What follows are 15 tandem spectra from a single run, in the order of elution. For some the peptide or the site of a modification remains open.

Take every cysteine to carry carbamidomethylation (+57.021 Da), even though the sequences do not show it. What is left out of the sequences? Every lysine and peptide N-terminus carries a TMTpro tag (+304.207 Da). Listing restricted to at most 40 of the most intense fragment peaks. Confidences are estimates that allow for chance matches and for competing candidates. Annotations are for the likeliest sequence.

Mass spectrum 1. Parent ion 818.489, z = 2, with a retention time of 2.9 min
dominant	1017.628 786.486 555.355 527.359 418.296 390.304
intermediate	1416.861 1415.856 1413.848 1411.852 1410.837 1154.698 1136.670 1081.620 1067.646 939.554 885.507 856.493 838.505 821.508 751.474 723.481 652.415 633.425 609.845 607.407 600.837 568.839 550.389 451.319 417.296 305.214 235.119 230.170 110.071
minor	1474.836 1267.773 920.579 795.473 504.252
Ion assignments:
ion	m/z
y1	451.319
y2	550.389
y5	885.507
y7	1081.620
y8++	609.845
b1	418.296
b2	555.355
b3	652.415
b4	751.474
b5	838.505
b6	939.554
y3-CH4SO	633.425
y7-CH4SO	1017.628
y8-H2O++	600.837
a1	390.304
a2	527.359
a4	723.481
parent-CH4SO++	786.486
int(HP)	235.119
imm(H)	110.071
whole tag	305.214
Possible peptides:
- IHPVSTM(ox)VK [99%]
Protein: L-lactate dehydrogenase B chain (LDHB, P07195)
Protein's organism: Homo sapiens
Precursor neutral mass: 1634.963 Da

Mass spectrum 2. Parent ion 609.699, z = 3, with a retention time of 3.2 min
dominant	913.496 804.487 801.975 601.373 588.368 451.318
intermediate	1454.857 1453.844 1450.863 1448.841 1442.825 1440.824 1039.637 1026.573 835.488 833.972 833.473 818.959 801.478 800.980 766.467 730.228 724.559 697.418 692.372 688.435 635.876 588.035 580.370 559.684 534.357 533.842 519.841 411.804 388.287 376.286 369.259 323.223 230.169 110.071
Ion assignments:
ion	m/z
y1	451.318
b1++	369.259
b4++	533.842
y2-CH4SO	534.357
y3-CH4SO	697.418
y5-CH4SO	913.496
y6-CH4SO	1026.573
parent-CH4SO+++	588.368
Possible peptides:
- KLSEYM(ox)K [90%]
Protein: Protein RUFY3 (RUFY3, Q7L099)
Protein's organism: Homo sapiens
Precursor neutral mass: 1826.075 Da

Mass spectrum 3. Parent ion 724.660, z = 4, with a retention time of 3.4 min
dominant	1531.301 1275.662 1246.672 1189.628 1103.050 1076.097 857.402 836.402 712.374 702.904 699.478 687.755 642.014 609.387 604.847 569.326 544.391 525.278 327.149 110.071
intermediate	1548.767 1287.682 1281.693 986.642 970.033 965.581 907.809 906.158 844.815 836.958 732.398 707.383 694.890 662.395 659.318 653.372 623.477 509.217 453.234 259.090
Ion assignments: no ion series assigned
Possible peptides: none found
Precursor neutral mass: 2894.611 Da

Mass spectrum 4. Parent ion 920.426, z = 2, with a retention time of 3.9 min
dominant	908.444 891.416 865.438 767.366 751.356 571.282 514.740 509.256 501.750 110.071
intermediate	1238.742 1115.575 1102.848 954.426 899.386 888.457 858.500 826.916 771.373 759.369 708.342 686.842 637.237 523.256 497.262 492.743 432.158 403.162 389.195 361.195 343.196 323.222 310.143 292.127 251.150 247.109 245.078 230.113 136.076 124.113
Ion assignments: no ion series assigned
Possible peptides: no confident match
Precursor neutral mass: 1838.837 Da

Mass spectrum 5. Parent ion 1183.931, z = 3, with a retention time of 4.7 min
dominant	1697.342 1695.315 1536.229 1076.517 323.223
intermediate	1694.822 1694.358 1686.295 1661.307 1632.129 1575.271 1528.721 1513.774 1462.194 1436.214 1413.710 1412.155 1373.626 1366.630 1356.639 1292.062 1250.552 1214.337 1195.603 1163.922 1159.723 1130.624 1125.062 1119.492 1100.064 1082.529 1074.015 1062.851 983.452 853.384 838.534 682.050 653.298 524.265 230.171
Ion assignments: no ion series assigned
Possible peptides: no confident match
Precursor neutral mass: 3548.771 Da

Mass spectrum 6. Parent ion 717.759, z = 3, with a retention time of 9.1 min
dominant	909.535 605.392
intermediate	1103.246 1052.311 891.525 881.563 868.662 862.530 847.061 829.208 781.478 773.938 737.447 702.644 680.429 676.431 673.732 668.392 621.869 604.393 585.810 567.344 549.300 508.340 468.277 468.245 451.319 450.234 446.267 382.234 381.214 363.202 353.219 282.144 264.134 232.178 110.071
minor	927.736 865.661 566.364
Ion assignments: no ion series assigned
Possible peptides: no peptide assigned
Precursor neutral mass: 2150.255 Da

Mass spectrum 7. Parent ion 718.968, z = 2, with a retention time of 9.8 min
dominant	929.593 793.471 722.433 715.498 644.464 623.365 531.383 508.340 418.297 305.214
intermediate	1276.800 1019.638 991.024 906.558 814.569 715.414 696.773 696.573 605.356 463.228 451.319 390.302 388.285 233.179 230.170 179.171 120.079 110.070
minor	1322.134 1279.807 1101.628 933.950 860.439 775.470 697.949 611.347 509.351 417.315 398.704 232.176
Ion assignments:
ion	m/z
y1	451.319
y4	722.433
y5	793.471
y6	906.558
y7	1019.638
b1	418.297
b2	531.383
b3	644.464
b4	715.498
a1	390.302
whole tag	305.214
Possible peptides:
- LLLAPSSK [80%]
Precursor neutral mass: 1435.921 Da

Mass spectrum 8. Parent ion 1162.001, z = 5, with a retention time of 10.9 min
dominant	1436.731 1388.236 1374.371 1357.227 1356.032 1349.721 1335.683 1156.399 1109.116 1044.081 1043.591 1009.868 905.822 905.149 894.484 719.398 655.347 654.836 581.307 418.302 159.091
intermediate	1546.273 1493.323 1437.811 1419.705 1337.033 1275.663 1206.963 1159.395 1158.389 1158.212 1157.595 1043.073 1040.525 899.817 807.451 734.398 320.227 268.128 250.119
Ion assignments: no ion series assigned
Possible peptides: unassigned
Precursor neutral mass: 5804.969 Da

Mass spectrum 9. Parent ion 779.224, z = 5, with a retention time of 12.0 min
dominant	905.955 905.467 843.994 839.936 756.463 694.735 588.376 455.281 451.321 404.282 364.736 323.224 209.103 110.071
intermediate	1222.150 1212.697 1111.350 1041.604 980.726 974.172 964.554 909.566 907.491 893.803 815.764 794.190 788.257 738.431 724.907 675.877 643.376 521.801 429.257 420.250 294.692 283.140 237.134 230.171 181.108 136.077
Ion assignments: no ion series assigned
Possible peptides: no reliable match
Precursor neutral mass: 3891.084 Da

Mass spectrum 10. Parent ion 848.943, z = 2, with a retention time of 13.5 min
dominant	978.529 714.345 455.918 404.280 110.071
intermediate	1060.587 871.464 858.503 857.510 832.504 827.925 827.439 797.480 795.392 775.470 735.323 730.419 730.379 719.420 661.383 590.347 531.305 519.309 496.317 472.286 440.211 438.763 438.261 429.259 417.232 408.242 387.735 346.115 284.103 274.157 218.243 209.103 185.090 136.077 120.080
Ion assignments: no ion series assigned
Possible peptides: none found
Precursor neutral mass: 1695.871 Da

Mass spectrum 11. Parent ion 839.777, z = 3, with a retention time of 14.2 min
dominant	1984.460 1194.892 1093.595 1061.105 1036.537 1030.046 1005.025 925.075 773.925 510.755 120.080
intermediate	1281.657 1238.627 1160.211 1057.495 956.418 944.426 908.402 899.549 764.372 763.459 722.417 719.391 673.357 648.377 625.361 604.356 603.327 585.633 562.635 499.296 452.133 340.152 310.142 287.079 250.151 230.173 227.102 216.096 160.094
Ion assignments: no ion series assigned
Possible peptides: no confident match
Precursor neutral mass: 2516.309 Da

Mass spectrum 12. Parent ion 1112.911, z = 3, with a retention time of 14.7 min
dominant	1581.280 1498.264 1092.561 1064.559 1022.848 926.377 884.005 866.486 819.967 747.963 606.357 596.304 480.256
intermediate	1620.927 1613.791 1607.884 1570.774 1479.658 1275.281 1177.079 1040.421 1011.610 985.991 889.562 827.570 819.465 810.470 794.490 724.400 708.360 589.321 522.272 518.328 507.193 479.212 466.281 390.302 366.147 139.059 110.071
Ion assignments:
ion	m/z
y4	480.256
b6	889.562
b13++	819.465
b14++	884.005
b13-NH3	1620.927
b13-H2O++	810.470
a1	390.302
imm(H)	110.071
b13++ isotope	819.967
Possible peptides:
- LTGILSHSPSLLNETSENGWTALMYAAR [60%]
Precursor neutral mass: 3335.711 Da

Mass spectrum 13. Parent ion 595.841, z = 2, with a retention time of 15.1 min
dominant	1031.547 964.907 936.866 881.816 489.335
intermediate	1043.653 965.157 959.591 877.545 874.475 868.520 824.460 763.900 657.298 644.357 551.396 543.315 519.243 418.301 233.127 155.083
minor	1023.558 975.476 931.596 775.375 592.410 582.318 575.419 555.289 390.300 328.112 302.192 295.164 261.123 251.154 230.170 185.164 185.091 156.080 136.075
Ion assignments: no ion series assigned
Possible peptides: unassigned
Precursor neutral mass: 1189.667 Da

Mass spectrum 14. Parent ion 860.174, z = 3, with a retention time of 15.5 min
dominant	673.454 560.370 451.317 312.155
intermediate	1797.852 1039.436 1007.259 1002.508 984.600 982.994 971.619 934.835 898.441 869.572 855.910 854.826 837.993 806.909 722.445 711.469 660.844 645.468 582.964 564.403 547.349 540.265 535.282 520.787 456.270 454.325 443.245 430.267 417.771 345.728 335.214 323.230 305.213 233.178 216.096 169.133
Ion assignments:
ion	m/z
y1	451.317
y2	564.403
y3	711.469
b3	560.370
b4	673.454
b6	869.572
b7	984.600
int(PVD)	312.155
int(PVDLD)	540.265
whole tag	305.213
Possible peptides:
- AIAIPVDLDSQVNNLFLK [90%]
Protein: Inositol 1,4,5-trisphosphate-gated calcium channel ITPR1 (ITPR1, Q14643)
Protein's organism: Homo sapiens
Precursor neutral mass: 2577.500 Da

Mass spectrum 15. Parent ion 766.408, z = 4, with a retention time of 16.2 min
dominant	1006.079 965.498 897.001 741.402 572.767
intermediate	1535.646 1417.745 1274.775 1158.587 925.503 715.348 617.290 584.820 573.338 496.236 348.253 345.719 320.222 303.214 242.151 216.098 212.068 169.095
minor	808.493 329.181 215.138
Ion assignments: no ion series assigned
Possible peptides: unidentified
Precursor neutral mass: 3061.603 Da

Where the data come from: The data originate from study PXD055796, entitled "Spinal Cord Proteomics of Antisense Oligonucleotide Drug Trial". Organism: Homo sapiens. Sample details: run type: fraction series; material: spinal cord tissue; extract: high-pH reversed-phase peptide fraction; fraction: 25. The peptides result from digestion with trypsin. These are HCD spectra acquired on Orbitrap Astral.